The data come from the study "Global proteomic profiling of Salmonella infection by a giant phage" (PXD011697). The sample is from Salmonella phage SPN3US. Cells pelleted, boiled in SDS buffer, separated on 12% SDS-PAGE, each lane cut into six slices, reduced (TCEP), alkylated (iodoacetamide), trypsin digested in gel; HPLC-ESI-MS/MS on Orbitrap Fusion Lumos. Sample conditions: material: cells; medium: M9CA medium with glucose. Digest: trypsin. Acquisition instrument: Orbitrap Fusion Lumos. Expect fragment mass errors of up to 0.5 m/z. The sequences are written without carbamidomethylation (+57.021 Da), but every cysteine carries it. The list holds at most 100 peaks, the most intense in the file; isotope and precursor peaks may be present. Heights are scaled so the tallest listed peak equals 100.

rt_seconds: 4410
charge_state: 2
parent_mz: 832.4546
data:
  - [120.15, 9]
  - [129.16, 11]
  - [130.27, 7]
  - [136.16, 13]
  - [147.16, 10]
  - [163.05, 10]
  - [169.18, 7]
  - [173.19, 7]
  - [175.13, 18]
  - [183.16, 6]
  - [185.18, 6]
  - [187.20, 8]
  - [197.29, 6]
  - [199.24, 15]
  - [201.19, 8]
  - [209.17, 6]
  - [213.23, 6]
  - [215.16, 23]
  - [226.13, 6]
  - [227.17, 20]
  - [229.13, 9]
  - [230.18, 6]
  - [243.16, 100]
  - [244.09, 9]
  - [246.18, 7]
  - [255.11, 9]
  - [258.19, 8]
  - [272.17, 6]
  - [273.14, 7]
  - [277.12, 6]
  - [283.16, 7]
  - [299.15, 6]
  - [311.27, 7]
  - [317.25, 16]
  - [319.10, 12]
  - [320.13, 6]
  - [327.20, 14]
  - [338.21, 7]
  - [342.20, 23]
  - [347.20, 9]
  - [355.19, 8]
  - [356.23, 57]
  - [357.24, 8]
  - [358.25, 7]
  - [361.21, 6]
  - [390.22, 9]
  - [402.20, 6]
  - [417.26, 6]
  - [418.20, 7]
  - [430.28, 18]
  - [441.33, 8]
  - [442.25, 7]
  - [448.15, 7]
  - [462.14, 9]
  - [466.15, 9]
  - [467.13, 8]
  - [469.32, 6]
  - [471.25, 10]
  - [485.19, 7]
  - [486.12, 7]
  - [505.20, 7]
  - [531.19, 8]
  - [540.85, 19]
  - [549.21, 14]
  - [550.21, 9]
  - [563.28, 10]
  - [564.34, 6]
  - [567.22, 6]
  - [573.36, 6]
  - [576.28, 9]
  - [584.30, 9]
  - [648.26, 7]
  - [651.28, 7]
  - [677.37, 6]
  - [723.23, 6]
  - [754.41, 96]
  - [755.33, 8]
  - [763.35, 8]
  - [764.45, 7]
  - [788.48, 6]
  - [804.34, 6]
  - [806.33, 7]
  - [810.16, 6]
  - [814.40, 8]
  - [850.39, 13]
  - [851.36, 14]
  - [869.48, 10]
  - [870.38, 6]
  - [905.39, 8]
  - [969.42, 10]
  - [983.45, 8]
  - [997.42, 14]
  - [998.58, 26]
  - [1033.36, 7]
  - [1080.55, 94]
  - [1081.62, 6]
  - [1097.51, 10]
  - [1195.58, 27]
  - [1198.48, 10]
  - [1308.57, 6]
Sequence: LELIDPNDPQVIAAR, probability 99%
Modifications: none
Elemental formula: C73H122N20O24
Mass error: +0.3 ppm
Bond coverage: 11 of 14
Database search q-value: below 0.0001
Observed mass: 1662.895 Da
Residues the ladder does not order: L1-E2, P9-V11
Identified fragments: {"175.13": "y1", "246.18": "y2", "317.25": "y3", "430.28": "y4", "754.41": "y7", "869.48": "y8", "983.45": "y9", "1080.55": "y10", "540.85": "y10++", "1195.58": "y11", "243.16": "b2", "356.23": "b3", "469.32": "b4", "584.30": "b5", "229.13": "y2-NH3", "299.15": "y3-H2O", "338.21": "b3-H2O", "215.16": "a2", "441.33": "a4", "357.24": "b3 isotope", "755.33": "y7 isotope", "870.38": "y8 isotope", "1081.62": "y10 isotope"}